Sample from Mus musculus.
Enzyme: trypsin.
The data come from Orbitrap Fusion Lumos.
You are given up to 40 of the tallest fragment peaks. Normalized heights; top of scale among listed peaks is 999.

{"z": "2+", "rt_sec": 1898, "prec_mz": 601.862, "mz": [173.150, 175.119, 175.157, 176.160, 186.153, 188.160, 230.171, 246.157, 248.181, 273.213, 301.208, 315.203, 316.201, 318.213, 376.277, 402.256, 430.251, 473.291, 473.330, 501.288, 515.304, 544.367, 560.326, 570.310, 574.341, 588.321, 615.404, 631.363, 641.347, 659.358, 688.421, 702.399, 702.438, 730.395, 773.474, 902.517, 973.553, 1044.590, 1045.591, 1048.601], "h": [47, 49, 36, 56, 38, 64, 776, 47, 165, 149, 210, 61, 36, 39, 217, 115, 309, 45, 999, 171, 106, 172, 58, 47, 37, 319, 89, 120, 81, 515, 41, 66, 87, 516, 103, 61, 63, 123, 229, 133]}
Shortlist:
- (+229.16)-AEAASAPK(+229.16) (0.70)
- something unlisted (0.30)
Neutral mass: 1201.709 Da
Assigned peaks: 376.277 = y(1); 473.330 = y(2); 544.367 = y(3); 316.201 = y(4)^2; 702.438 = y(5); 773.474 = y(6); 902.517 = y(7); 301.208 = b(1); 430.251 = b(2); 501.288 = b(3); 659.358 = b(5); 730.395 = b(6); 641.347 = b(5)-H2O; 273.213 = a(1); 402.256 = a(2); 473.291 = a(3); 631.363 = a(5); 702.399 = a(6); 230.171 = whole tag